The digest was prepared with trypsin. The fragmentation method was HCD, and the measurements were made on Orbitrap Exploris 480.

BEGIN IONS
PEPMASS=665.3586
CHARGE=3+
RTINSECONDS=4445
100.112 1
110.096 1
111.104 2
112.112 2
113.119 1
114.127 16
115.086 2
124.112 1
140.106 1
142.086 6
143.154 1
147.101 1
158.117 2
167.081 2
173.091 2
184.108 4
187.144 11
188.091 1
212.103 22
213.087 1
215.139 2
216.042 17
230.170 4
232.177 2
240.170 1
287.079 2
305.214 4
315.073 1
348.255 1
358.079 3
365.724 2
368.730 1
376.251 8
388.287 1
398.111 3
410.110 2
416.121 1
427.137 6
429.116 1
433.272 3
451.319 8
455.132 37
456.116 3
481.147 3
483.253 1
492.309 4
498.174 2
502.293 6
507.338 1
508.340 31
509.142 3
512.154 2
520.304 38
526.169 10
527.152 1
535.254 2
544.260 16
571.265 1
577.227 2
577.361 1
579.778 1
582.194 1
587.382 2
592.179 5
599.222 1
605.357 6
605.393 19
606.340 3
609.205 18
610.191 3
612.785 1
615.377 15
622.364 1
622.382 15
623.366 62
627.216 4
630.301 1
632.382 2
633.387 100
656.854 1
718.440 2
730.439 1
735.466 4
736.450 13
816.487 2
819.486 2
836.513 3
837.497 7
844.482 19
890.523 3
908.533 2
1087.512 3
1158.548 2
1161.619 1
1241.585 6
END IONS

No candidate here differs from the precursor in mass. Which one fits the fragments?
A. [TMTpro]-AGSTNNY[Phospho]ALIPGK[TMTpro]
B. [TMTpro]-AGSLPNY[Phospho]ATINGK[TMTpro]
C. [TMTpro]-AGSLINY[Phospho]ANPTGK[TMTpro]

Answer: B ([TMTpro]-AGSLPNY[Phospho]ATINGK[TMTpro]). How many b and y ions does each candidate match? 6 for A, 13 for B and 6 for C.

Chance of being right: 99%
Assigned peaks: int. AT (173.091), int. PN-28 (184.108), int. TI-28 (187.144), int. PN (212.103), int. TI (215.139), imm Y(ph) (216.042), int. Y[Phospho]A-28 (287.079), whole tag (305.214), int. Y[Phospho]A (315.073), a1 (348.255), int. NY[Phospho] (358.079), b1 (376.251), int. Y[Phospho]AT-18 (398.111), int. Y[Phospho]AT (416.121), int. NY[Phospho]A (429.116), b2 (433.272), y1 (451.319), int. PNY[Phospho] (455.132), a3 (492.309), b3-18 (502.293), y2 (508.340), b3 (520.304), int. PNY[Phospho]A (526.169), y3-17 (605.357), a4 (605.393), b4-18 (615.377), y3 (622.382), int. PNY[Phospho]AT (627.216), b4 (633.387), y4-17 (718.440), b5 (730.439), y4 (735.466), a6 (816.487), y5-17 (819.486), y5 (836.513), b6 (844.482), y6-17 (890.523), b7 (1087.512), b8 (1158.548), b9-18 (1241.585)